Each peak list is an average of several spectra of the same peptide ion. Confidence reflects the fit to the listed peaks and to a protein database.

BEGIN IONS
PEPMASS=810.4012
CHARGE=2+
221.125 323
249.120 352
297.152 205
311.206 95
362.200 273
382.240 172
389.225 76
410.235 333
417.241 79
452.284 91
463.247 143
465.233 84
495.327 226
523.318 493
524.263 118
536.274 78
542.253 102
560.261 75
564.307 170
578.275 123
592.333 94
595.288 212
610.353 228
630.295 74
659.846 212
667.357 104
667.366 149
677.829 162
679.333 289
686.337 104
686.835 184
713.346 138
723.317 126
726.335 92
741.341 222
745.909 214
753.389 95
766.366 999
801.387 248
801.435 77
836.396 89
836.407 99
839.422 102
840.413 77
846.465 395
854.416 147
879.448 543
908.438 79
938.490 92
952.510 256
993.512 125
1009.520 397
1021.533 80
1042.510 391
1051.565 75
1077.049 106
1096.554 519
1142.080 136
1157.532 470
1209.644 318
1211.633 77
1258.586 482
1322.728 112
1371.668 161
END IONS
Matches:
1. TFLTDYLSDFNVGK (almost certain)
Modified residues: none
Elemental formula: C75H110N16O24
Monoisotopic mass: 1618.7879 Da
Bond coverage: 9 of 13
Stretches of unproven order: T1-F2, N11-K14
Identified fragments: 766.366 -> y7 | 879.448 -> y8 | 1258.586 -> y11 | 1157.532 -> y10 | 1042.510 -> y9 | 249.120 -> b2 | 221.125 -> a2 | 679.333 -> y6 | 362.200 -> b3 | 801.387 -> parent-H2O++ | 741.341 -> b6 | 564.307 -> y5 | 677.829 -> y12-NH3++ | 1371.668 -> y12 | 854.416 -> b7 | 463.247 -> b4 | 713.346 -> a6 | 578.275 -> b5 | 686.337 -> y12++ | 836.407 -> b7-H2O | 417.241 -> y4 | 560.261 -> b5-H2O

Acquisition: Species: Zea mays. Ions fragmented via CID.